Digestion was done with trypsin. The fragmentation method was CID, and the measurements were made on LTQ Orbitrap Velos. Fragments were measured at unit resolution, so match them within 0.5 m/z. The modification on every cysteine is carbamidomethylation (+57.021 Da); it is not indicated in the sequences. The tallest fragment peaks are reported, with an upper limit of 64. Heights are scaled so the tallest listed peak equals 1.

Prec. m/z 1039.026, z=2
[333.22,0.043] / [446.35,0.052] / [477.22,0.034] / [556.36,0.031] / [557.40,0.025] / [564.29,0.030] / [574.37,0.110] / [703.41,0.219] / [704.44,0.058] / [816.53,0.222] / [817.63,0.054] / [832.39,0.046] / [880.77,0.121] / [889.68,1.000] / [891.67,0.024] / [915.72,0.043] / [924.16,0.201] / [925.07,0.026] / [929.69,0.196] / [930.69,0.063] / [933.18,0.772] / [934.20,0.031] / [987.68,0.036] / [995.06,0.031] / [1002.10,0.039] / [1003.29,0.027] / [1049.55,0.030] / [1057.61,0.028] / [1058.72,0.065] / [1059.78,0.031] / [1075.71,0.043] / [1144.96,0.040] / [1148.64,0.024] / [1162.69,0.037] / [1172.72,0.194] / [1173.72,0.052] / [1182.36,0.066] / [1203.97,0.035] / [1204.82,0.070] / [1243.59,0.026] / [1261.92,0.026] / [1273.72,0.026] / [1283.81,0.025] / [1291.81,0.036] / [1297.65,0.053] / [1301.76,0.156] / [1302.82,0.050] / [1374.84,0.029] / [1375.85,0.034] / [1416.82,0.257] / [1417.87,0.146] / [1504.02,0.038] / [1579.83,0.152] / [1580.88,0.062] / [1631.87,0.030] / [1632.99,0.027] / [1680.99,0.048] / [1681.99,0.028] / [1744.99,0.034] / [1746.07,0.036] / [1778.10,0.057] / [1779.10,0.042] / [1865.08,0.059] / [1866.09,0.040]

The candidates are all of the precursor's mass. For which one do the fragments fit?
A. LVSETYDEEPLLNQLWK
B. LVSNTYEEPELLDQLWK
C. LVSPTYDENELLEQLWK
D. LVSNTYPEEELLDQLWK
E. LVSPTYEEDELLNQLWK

Candidate C.

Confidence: secure
What each peak is: 333.22 = y2, 446.35 = y3, 556.36 = y4-H2O, 574.37 = y4, 703.41 = y5, 704.44 = y5+i, 816.53 = y6, 817.63 = y6+i, 880.77 = y14-H2O^2, 889.68 = y14^2, 924.16 = y15-H2O^2, 929.69 = y7, 930.69 = y7+i, 933.18 = y15^2, 1058.72 = y8, 1059.78 = y8+i, 1148.64 = b10, 1172.72 = y9, 1173.72 = y9+i, 1243.59 = b11-H2O, 1283.81 = y10-H2O, 1301.76 = y10, 1302.82 = y10+i, 1374.84 = b12, 1416.82 = y11, 1417.87 = y11+i, 1579.83 = y12, 1580.88 = y12+i, 1631.87 = b14, 1632.99 = b14+i, 1680.99 = y13, 1681.99 = y13+i, 1744.99 = b15, 1746.07 = b15+i, 1865.08 = y15, 1866.09 = y15+i